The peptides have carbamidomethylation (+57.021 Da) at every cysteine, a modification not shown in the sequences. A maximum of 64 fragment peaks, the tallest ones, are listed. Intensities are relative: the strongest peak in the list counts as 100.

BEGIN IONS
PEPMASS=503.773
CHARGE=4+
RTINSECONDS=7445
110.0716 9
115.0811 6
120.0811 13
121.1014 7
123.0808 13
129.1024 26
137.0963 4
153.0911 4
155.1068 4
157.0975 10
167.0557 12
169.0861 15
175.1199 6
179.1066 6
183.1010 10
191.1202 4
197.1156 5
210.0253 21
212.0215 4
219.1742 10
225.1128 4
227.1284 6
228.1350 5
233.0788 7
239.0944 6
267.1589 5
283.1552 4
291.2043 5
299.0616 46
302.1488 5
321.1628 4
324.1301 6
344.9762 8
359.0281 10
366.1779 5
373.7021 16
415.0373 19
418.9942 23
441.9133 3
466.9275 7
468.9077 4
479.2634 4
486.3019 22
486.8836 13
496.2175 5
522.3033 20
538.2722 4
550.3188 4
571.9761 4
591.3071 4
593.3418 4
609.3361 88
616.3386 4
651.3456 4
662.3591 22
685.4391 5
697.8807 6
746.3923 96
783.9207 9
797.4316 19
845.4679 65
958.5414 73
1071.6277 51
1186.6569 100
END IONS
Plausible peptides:
* GVAAFTAAHDLLVHSALYR: confident, 99%
Mods: none
Chemical formula: C92H142N26O25
Monoisotopic mass: 2011.0639 Da
Bond coverage: 14 of 18
Protein match: Uncharacterized protein (CHLRE_09g405500v5, A0A2K3DF70)
Residues: 188-206
Species: Chlamydomonas reinhardtii
Observed mass: 2011.063 Da
Marked peaks:
* 175.12 = y1
* 522.30 = y4
* 609.34 = y5
* 746.39 = y6
* 373.70 = y6++
* 845.47 = y7
* 958.54 = y8
* 1071.63 = y9
* 1186.66 = y10
* 662.36 = y11++
* 441.91 = y11+++
* 697.88 = y12++
* 783.92 = y14++
* 571.98 = y15+++
* 157.10 = b2
* 228.14 = b3
* 129.10 = a2
* 324.13 = int. AHD
* 366.18 = int. HDL
* 479.26 = int. HDLL
* 110.07 = immonium H
* 120.08 = immonium F

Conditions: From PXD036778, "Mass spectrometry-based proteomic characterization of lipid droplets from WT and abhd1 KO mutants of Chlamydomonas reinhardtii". The sample under study is from Chlamydomonas reinhardtii. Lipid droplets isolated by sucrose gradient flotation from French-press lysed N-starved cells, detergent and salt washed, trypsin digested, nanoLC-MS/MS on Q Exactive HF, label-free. Sample conditions: material: isolated lipid droplets; treatment: nitrogen starvation; genotype: abhd1-1 knockout. Digestion enzyme: trypsin. MS instrument: Q Exactive HF.